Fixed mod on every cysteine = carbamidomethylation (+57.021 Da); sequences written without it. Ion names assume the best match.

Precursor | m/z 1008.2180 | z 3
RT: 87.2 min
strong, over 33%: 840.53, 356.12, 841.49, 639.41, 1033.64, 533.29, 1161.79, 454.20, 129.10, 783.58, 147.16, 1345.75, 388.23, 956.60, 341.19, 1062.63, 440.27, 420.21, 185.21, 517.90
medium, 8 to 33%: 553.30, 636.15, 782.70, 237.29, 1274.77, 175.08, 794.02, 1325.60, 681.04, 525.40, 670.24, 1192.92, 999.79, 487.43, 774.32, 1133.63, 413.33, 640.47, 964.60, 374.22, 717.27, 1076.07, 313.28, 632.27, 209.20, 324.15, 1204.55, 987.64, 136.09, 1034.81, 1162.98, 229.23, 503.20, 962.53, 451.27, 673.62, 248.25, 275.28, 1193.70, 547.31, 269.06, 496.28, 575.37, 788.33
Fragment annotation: {"147.16": "y1", "275.28": "y2", "388.23": "y3", "487.43": "y4", "962.53": "y8", "1033.64": "y9", "1161.79": "y10", "1274.77": "y11", "1345.75": "y12", "673.62": "y12^2", "525.40": "y14^3", "1192.92": "y24^2", "1325.60": "y26^2", "374.22": "b3", "639.41": "b5", "1062.63": "b10", "782.70": "b16^2", "129.10": "y1-H2O", "209.20": "b2-H2O", "681.04": "b14-H2O^2", "640.47": "b5 M+1", "1034.81": "y9 M+1", "1162.98": "y10 M+1"}
Candidate: ILM(ox)HQPLGGVTGSAADIAIQAEQFAVIKK (confidence 0.99)
Monoisotopic mass: 3021.6321 Da | Precursor error: +0.0 ppm | Backbone bonds with an ion: 14 of 28 | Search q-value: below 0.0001 | Neutral mass: 3021.632 Da | Order not shown by the fragments: I1-M3, H4-Q5, P6-V10, T11-A15, E22-A25

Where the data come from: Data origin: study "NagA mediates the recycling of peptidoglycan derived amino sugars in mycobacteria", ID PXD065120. The sample was prepared from Mycolicibacterium smegmatis. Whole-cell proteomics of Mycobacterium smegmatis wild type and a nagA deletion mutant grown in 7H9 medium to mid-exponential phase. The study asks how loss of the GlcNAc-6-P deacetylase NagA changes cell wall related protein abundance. Sample conditions: material: whole cells; medium: Middlebrook 7H9; time: mid-exponential phase (OD600 0.8); genotype: wild type. The peptides result from digestion with trypsin. For these measurements the instrument was Orbitrap Fusion. Low-resolution MS/MS; allow 0.5 m/z on fragment masses.